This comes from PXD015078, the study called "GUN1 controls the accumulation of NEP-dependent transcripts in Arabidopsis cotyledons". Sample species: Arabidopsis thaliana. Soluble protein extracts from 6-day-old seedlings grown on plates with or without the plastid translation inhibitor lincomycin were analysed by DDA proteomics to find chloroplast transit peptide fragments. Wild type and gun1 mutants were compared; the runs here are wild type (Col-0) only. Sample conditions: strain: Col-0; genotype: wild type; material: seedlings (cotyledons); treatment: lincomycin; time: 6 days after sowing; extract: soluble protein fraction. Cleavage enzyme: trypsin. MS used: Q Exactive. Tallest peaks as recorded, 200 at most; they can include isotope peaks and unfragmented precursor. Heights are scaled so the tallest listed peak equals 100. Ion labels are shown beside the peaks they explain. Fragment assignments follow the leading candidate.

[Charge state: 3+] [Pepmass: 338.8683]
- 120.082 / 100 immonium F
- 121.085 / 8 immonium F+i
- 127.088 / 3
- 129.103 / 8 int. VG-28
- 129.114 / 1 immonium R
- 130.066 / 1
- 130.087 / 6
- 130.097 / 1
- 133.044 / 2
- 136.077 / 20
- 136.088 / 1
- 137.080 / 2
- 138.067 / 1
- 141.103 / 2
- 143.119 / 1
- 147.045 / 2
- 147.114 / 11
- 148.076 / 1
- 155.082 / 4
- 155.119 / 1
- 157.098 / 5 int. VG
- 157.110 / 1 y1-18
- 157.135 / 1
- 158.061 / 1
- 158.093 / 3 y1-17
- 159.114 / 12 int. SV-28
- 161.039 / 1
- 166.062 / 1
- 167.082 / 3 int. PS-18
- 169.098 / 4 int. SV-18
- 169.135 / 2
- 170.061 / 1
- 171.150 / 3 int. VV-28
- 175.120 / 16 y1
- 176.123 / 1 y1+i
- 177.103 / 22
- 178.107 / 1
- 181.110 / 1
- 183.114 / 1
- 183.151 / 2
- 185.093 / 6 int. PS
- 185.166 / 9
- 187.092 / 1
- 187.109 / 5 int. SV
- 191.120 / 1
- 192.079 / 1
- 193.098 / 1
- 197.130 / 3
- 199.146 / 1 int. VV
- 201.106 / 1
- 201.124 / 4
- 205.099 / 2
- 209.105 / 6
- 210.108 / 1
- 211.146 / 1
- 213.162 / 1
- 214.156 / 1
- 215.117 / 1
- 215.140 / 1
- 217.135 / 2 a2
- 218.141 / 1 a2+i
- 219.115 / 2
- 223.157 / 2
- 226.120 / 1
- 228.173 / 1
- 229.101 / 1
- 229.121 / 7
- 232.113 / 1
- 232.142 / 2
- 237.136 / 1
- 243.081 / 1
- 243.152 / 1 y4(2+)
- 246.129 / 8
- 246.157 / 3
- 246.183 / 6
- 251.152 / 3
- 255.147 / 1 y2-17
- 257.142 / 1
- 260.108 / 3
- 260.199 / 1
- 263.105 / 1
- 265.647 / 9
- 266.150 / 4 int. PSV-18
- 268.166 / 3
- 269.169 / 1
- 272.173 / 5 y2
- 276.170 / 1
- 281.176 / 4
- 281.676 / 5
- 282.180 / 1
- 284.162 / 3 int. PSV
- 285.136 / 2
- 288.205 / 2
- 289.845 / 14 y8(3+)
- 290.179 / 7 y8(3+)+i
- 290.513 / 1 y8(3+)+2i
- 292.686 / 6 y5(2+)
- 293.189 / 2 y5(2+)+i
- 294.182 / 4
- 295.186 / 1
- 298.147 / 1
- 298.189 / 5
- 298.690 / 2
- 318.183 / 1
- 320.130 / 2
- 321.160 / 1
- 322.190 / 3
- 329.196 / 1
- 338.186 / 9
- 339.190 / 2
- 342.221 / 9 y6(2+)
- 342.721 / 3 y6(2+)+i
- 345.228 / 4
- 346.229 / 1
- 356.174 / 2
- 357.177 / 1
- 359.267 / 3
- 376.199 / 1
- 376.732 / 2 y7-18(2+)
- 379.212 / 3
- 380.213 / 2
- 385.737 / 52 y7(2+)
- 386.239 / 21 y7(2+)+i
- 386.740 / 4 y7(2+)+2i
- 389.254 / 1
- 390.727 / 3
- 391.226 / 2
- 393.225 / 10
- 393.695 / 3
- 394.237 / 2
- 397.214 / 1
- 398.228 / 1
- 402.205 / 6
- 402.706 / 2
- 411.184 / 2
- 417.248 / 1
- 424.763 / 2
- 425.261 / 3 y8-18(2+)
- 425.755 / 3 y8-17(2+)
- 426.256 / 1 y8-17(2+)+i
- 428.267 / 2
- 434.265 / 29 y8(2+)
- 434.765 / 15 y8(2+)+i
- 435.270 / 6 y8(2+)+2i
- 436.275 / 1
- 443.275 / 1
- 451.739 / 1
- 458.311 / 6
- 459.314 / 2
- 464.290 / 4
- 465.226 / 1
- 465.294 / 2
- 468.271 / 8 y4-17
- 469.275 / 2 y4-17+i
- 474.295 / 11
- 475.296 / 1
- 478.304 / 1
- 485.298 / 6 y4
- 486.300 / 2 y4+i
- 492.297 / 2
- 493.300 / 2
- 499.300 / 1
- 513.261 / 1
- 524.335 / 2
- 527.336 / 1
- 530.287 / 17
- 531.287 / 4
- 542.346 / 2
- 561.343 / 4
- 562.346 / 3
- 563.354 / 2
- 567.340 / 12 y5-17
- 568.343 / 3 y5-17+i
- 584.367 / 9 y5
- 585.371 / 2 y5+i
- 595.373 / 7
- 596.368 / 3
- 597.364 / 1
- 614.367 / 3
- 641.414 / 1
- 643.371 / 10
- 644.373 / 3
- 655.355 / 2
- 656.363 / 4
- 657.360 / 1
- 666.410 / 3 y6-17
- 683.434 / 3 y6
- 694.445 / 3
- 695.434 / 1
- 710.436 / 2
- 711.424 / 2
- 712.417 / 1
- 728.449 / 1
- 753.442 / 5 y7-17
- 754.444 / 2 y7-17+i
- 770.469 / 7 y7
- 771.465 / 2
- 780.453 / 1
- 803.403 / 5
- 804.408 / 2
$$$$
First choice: FPSVVGRPR
Reliability: very high
Not ruled out: nothing close
Molecular formula: C46H75N15O11 | Monoisotopic mass: 1013.5770 Da | Error: +5.9 ppm | Intensity explained: 51% | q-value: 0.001 | Observed mass: 1013.583 Da | Specificity: one end was not made by the enzyme